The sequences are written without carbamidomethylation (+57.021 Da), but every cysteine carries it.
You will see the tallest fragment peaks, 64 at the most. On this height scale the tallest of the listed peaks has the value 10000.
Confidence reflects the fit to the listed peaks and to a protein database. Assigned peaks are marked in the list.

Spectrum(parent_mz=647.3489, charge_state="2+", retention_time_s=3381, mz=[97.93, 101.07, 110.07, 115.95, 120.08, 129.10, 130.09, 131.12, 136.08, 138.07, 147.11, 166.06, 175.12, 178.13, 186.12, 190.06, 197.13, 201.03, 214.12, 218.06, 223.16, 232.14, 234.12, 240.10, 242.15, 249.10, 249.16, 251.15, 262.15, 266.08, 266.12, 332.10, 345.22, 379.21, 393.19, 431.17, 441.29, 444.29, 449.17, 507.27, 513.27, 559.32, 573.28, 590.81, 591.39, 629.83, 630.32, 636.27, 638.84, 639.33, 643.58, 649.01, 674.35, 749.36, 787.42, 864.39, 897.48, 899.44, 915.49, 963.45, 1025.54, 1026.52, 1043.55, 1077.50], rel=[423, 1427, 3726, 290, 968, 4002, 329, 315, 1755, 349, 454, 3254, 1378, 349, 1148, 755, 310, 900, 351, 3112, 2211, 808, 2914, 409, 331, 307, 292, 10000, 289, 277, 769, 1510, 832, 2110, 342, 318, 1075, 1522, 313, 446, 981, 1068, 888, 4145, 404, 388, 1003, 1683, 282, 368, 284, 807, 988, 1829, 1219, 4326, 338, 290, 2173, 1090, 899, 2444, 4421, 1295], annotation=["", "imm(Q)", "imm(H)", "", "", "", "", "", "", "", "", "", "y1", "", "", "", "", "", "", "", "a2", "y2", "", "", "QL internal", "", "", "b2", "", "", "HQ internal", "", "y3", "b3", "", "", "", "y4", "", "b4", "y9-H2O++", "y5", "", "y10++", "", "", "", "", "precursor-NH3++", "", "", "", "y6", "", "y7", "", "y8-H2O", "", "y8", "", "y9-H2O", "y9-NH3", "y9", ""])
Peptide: LHQQLDDVIGR
Confidence in the match: 99%
Formula: C55H92N18O18; Calculated mass: 1292.6837 Da; Precursor mass error: -0.3 ppm; Intensity explained: 52%; Backbone bonds with an ion: 10 of 10; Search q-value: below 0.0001; Neutral mass: 1292.683 Da; Order not shown by the fragments: none
Probably mixed in: GCNVDINEMSR, charge 2, m/z 647.78; its peaks: b2 218.06, y2 262.15, b3 332.10, y3 393.19, b4 431.17, y5 636.27, y6 749.36, y7 864.39, y9 1077.50

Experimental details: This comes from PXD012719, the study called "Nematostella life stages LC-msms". The sample material stems from Nematostella vectensis. The enzyme used for digestion was trypsin. Which instrument and fragmentation? Q Exactive and HCD.